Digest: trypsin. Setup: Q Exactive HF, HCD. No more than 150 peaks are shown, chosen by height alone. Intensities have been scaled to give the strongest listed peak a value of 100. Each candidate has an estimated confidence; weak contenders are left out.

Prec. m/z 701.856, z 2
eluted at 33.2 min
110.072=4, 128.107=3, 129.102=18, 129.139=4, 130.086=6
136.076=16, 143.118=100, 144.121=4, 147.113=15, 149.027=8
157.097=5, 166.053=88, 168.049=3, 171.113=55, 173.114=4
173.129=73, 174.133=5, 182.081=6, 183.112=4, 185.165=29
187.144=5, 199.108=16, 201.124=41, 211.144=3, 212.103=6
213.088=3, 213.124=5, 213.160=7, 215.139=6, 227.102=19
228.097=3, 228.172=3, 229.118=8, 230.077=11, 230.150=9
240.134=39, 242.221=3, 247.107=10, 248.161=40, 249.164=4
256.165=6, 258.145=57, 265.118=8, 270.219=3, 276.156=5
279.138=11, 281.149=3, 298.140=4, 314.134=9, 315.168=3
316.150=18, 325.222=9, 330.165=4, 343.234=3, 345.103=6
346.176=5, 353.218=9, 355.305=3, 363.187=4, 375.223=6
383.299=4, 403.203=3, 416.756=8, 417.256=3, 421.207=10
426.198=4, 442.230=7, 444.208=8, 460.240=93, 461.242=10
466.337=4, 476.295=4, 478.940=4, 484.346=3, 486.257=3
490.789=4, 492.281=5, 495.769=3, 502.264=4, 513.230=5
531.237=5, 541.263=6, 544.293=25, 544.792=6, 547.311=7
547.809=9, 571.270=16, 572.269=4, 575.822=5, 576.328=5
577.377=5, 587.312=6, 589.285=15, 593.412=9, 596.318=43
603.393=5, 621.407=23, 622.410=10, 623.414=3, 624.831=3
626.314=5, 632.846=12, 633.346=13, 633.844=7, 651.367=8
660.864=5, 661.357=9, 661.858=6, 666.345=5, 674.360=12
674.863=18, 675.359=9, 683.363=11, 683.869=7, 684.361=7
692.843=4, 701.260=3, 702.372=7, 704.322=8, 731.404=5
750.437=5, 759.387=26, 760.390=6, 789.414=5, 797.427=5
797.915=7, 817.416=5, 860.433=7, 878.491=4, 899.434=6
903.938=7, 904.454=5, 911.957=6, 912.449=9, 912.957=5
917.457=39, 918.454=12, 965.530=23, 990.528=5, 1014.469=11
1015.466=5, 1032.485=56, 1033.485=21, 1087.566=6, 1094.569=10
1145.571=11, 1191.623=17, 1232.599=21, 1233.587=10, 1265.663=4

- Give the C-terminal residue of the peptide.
  Lysine, i.e. K.

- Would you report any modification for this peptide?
  Negative.

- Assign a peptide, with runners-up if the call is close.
  * GISIDGTGIEPDTK - high, 99%

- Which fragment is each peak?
  147.113 = y1 | 248.161 = y2 | 363.187 = y3 | 460.240 = y4 | 589.285 = y5 | 759.387 = y7 | 860.433 = y8 | 917.457 = y9 | 1032.485 = y10 | 1145.571 = y11 | 1232.599 = y12 | 171.113 = b2 | 258.145 = b3 | 486.257 = b5 | 129.102 = y1-H2O | 130.086 = y1-NH3 | 442.230 = y4-H2O | 571.270 = y5-H2O | 1014.469 = y10-H2O | 240.134 = b3-H2O | 353.218 = b4-H2O | 626.314 = b7-H2O | 143.118 = a2 | 230.150 = a3 | 173.129 = int(IS-CO) | 183.112 = int(IS-H2O) | 199.108 = int(EP-CO) | 201.124 = int(IS) | 213.088 = int(PD) | 227.102 = int(EP) | 229.118 = int(ID) | 298.140 = int(SID-H2O) | 314.134 = int(PDT) | 316.150 = int(SID) | 144.121 = a2 iso1 | 174.133 = int(IS-CO) iso1 | 249.164 = y2 iso1 | 461.242 = y4 iso1 | 572.269 = y5-H2O iso1 | 760.390 = y7 iso1 | 918.454 = y9 iso1 | 1015.466 = y10-H2O iso1 | 1033.485 = y10 iso1

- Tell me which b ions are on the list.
  b2, b3 and b5.